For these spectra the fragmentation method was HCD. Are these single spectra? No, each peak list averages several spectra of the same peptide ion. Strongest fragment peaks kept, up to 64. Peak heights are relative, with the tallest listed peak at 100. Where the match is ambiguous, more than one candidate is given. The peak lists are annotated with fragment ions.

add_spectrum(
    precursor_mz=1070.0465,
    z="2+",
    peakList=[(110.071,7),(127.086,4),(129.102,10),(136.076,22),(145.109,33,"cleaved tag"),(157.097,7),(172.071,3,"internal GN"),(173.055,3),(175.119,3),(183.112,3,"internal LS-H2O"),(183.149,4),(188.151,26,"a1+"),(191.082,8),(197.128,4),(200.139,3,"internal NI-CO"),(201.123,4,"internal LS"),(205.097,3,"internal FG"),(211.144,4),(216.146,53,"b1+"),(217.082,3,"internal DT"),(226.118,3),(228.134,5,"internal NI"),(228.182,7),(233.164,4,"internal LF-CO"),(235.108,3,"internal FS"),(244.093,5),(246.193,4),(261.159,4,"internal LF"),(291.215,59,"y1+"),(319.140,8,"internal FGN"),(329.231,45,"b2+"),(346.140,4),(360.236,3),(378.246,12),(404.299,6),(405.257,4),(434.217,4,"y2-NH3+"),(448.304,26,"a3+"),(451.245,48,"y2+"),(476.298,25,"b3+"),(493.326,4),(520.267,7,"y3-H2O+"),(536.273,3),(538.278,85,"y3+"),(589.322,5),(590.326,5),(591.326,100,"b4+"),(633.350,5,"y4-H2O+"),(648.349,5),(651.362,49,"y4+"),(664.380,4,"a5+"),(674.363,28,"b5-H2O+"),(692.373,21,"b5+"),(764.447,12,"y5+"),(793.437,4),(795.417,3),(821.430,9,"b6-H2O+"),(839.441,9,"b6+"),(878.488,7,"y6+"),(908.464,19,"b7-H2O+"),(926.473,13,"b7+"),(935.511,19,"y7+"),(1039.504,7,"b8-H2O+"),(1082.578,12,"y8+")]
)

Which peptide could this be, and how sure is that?
  [iTRAQ4plex]-ALFDTFSMFGNILSC[Carbamidomethyl]K[iTRAQ4plex] - very high

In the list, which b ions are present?
b1, b2, b3, b4, b5, b6 and b7.

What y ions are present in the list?
y1, y2, y3, y4, y5, y6, y7 and y8.

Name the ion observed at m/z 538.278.
m/z 538.278 corresponds to y3+, i.e. the last 3 residues (SCK), charge 1+.